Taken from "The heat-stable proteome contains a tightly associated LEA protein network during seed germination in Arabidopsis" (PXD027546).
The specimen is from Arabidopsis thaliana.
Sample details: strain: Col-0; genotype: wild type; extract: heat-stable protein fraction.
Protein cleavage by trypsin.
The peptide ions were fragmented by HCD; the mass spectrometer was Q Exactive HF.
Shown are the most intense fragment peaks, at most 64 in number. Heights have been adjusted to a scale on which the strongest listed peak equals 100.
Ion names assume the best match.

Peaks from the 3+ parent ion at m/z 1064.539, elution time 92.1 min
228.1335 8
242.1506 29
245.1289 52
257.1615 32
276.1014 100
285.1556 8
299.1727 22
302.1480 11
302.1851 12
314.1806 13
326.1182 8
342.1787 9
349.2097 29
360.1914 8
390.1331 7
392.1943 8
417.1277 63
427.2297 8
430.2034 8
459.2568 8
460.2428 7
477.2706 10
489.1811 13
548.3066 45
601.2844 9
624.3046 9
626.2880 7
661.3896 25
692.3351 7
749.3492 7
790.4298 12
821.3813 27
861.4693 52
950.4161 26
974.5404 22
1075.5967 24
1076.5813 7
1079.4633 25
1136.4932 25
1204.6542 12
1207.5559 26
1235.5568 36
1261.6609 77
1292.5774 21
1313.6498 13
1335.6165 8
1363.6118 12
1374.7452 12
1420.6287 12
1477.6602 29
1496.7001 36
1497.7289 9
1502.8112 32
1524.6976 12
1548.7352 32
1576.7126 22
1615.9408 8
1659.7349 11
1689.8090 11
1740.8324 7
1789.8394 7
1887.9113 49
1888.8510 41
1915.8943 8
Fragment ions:
- 349.2097: y3
- 477.2706: y4
- 548.3066: y5
- 661.3896: y6
- 790.4298: y7
- 861.4693: y8
- 974.5404: y9
- 1075.5967: y10
- 1204.6542: y11
- 1261.6609: y12
- 1374.7452: y13
- 1502.8112: y15
- 430.2034: b4
- 692.3351: b6
- 821.3813: b7
- 950.4161: b8
- 1079.4633: b9
- 1136.4932: b10
- 1235.5568: b11
- 1292.5774: b12
- 1363.6118: b13
- 1420.6287: b14
- 1477.6602: b15
- 1576.7126: b16
- 1689.8090: b17
- 459.2568: y4-H2O
- 460.2428: y4-NH3
- 1313.6498: b27-H2O++
- 1207.5559: a11
- 1335.6165: a13
- 1548.7352: a16
- 228.1335: int. VGA
- 242.1506: int. LGA
- 285.1556: int. GVGA
- 299.1727: int. GAIG
Proposed peptide: GSERYVEEEGVGAGGVLGAIGETIAEIAQTTK
Match probability: 99%
Could also be: none in contention
PTMs: none; Bonds covered: 24 of 31; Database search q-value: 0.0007; Observed mass: 3190.595 Da